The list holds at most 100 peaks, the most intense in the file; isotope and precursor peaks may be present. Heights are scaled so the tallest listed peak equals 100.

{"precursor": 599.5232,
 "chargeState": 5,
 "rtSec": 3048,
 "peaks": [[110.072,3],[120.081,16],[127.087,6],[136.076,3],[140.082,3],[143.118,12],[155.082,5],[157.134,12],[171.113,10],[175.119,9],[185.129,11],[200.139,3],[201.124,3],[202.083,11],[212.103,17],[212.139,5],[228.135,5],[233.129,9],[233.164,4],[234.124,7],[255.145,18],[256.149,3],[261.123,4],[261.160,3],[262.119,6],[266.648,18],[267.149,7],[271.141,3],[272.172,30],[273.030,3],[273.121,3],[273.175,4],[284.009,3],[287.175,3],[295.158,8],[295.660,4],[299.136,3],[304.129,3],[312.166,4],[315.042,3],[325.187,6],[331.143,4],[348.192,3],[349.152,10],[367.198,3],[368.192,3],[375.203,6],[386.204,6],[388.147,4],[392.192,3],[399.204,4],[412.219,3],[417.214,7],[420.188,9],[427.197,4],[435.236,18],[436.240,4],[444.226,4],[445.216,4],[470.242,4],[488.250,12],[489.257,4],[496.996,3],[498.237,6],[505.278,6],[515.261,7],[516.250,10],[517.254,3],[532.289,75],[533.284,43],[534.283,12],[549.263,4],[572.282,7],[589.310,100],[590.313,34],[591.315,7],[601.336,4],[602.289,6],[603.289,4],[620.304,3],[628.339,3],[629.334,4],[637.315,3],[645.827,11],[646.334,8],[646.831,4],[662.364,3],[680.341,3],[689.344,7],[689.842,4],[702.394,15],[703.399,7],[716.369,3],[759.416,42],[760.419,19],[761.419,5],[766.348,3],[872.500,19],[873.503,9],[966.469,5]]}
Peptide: LASNFISPNITVHLQSENGVLGLGPYPR
ID confidence: high
Modified residues: none
Calculated mass: 2992.5771 Da
Intensity explained: 76%
Precursor neutral mass: 2992.580 Da
Order taken from the database: L1-A2, S3-N4, F5-V20
What each peak is: 175.119 y1 | 272.172 y2 | 435.236 y3 | 532.289 y4 | 266.648 y4^2 | 589.310 y5 | 295.158 y5^2 | 702.394 y6 | 759.416 y7 | 872.500 y8 | 185.129 b2 | 386.204 b4 | 255.145 y2-NH3 | 572.282 y5-NH3 | 368.192 b4-H2O | 515.261 b5-H2O | 516.250 b5-NH3 | 629.334 b6-NH3 | 716.369 b7-NH3 | 157.134 a2 | 127.087 int GP-CO | 143.118 int LG-CO | 155.082 int GP | 171.113 int LG | 200.139 int NI-CO | 201.124 int IS | 202.083 int SN | 212.103 int PN | 228.135 int NI | 233.129 int PY-CO | 233.164 int FI-CO | 234.124 int NF-CO | 261.123 int PY | 261.160 int FI | 262.119 int NF | 271.141 int NGV | 273.121 int ASN | 299.136 int SPN | 325.187 int PNI | 331.143 int SNF-H2O | 348.192 int FIS | 349.152 int SNF | 375.203 int NFI | 388.147 int SENG | 412.219 int ISPN | 420.188 int ASNF | 662.364 int PNITVH | 110.072 Imm-H | 120.081 Imm-F | 136.076 Imm-Y | 256.149 y2-NH3 iso1 | 267.149 y4^2 iso1 | 273.175 y2 iso1 | 295.660 y5^2 iso1 | 436.240 y3 iso1 | 517.254 b5-NH3 iso1 | 590.313 y5 iso1 | 591.315 y5 iso2 | 703.399 y6 iso1 | 760.419 y7 iso1 | 761.419 y7 iso2 | 873.503 y8 iso1

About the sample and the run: Species: Homo sapiens. Fragmentation technique: HCD.